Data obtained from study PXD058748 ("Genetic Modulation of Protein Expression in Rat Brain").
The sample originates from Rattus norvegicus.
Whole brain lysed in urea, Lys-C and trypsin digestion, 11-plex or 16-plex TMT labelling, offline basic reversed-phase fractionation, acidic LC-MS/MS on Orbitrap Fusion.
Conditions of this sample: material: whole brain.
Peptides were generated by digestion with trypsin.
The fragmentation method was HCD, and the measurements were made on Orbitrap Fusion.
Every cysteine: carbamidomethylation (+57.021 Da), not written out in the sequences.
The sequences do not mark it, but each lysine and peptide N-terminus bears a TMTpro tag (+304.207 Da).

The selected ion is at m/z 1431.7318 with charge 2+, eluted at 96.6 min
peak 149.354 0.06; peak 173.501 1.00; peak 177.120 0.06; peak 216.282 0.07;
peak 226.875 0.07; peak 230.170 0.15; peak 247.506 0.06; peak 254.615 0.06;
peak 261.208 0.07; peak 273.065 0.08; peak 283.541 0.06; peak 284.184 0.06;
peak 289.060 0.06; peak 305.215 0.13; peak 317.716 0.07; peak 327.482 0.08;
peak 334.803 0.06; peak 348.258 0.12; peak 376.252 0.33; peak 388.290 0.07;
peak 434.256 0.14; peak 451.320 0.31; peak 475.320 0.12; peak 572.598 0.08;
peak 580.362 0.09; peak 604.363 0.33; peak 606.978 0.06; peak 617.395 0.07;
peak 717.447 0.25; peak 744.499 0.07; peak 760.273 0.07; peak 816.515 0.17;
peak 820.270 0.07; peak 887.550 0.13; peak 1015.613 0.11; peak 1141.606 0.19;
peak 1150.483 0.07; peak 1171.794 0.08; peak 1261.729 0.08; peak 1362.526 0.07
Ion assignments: 451.320: y(1) +K; 580.362: y(2) +E; 1141.606: y(7); 376.252: b(1) +A; 475.320: b(2) +V; 604.363: b(3) +E; 717.447: b(4) +I; 816.515: b(5) +V; 887.550: b(6) +A; 1015.613: b(7) +Q; 348.258: a(1); 305.215: intact tag
Top hit: AVEIVAQEMVTDMPSTFEEK (90%)
Precursor mass error: -6.9 ppm
Intensity explained: 43%
Observed mass: 2861.449 Da
Residues the ladder does not order: E8-M13, P14-E18